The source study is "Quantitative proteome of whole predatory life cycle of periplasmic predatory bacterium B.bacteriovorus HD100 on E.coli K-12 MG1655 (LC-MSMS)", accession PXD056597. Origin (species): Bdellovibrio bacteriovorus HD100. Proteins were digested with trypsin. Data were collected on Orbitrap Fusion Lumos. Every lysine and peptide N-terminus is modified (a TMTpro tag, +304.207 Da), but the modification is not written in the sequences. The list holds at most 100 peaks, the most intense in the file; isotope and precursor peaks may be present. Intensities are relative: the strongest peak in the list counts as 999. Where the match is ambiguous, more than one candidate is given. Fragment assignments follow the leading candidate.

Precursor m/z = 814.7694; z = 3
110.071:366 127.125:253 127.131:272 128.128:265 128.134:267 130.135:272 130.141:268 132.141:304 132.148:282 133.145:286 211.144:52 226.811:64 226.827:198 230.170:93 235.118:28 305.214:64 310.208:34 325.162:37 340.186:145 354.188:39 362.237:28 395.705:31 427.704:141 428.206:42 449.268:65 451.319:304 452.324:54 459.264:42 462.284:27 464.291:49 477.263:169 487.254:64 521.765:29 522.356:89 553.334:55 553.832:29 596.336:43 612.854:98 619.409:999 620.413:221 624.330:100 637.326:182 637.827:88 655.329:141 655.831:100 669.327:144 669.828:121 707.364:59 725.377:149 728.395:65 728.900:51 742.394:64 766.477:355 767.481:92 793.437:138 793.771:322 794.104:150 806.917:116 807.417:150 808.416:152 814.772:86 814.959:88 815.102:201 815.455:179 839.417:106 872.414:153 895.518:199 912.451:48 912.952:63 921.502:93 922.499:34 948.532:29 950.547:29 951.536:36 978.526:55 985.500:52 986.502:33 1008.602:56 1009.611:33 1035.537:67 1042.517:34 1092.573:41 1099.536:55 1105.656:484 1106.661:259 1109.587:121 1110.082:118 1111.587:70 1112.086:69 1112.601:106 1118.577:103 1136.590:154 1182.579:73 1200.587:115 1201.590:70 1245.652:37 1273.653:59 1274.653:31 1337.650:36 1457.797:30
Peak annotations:
ion	m/z
y1	451.319
y2	522.356
y3	619.409
y3++	310.208
y4	766.477
y5	895.518
y6	1008.602
y7	1105.656
y7++	553.334
y11	1457.797
b1	362.237
b2	477.263
b3	624.330
b4	725.377
b5	872.414
b6	985.500
b7	1042.517
b8	1099.536
b9	1200.587
b10	1337.650
b10++	669.327
b14++	912.451
y8-H2O++	612.854
b4-H2O	707.364
b5-CH4SO	808.416
b6-CH4SO	921.502
b7-CH4SO	978.526
b8-CH4SO	1035.537
b9-CH4SO	1136.590
b9-H2O	1182.579
b10-CH4SO	1273.653
a2	449.268
a3	596.336
precursor-CH4SO+++	793.437
precursor+++	814.772
PI internal	211.144
HP internal	235.118
PIE internal	340.186
PIEF internal	487.254
H immonium	110.071
cleaved tag	305.214
reporter	127.125
reporter	127.131
reporter	128.128
reporter	128.134
reporter	130.135
reporter	130.141
reporter	132.141
reporter	132.148
reporter	133.145
y1 isotope	452.324
y7++ isotope	553.832
y3 isotope	620.413
b10++ isotope	669.828
y4 isotope	767.481
precursor-CH4SO+++ isotope	793.771
precursor-CH4SO+++ 2nd isotope	794.104
precursor+++ isotope	815.102
b14++ isotope	912.952
b6-CH4SO isotope	922.499
b6 isotope	986.502
y6 isotope	1009.611
y7 isotope	1106.661
b9 isotope	1201.590
b10-CH4SO isotope	1274.653
Putative IDs:
1. GDFTM[+15.9949]IGGTHPIEFPAK | 0.99
PTMs: oxidation on M5 | Molecular formula: C99[13C]14H174N22[15N]4O31S | Precursor mass error: -1.9 ppm | Share of listed intensity explained: 77% | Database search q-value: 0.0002 | Protein: YCE I like family protein (Bd2001, Q6MLK7) | Precursor neutral mass: 2441.286 Da